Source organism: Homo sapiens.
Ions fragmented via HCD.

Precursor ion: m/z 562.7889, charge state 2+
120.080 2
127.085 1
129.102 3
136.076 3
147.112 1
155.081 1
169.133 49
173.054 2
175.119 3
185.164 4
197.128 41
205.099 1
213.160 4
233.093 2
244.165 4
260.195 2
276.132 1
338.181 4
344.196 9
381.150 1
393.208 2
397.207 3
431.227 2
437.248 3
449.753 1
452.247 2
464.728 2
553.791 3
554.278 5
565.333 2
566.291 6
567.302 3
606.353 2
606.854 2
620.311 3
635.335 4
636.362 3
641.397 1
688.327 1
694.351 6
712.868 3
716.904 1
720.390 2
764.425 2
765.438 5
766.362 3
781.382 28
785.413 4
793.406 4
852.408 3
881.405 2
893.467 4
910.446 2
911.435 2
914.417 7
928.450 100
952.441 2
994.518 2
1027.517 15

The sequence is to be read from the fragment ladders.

At charge 2+, a precursor m/z of 562.7889 gives a neutral mass of 1123.563 Da.

y-ion ladder, read starting at the C-terminus, from H2O plus a proton (19.018):
y1 175.119: +156.101 = R
y2 338.181: +163.062 = Y
y3 437.248: +99.067 = V
y4 566.291: +129.043 = E
y5 694.351: +128.060 = Q
y6 781.382: +87.031 = S
y7 928.450: +147.068 = F
y8 1027.517: +99.067 = V
Last y -> MH+ (whole peptide): 97.05 = P

b fragments, read from the N-terminus, starting with one proton (1.007):
b2 197.128: +196.121 = a gap that fits P + V (order open)
b3 344.196: +147.068 = F
b4 431.227: +87.031 = S
b6 688.327: +257.100 = a gap that fits A + W, or C(+57.02) + P, or E + Q (order open)
From the final b ion to the whole peptide (MH+ minus water): 418.23 = an unresolved gap

Calculated mass 1123.566 Da; matched peptide PVFSQEVYR.

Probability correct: 0.99
Interpreted peaks: y7+ at 928.45, a2+ at 169.13, b2+ at 197.13, y6+ at 781.38, y8+ at 1027.52, b3+ at 344.20, y4+ at 566.29, y5+ at 694.35, prec-NH3++ at 554.28, y2+ at 338.18, y3+ at 437.25, y1+ at 175.12, imm. Y at 136.08, y7++ at 464.73, imm. F at 120.08, y7-H2O+ at 910.45, b4+ at 431.23, b6+ at 688.33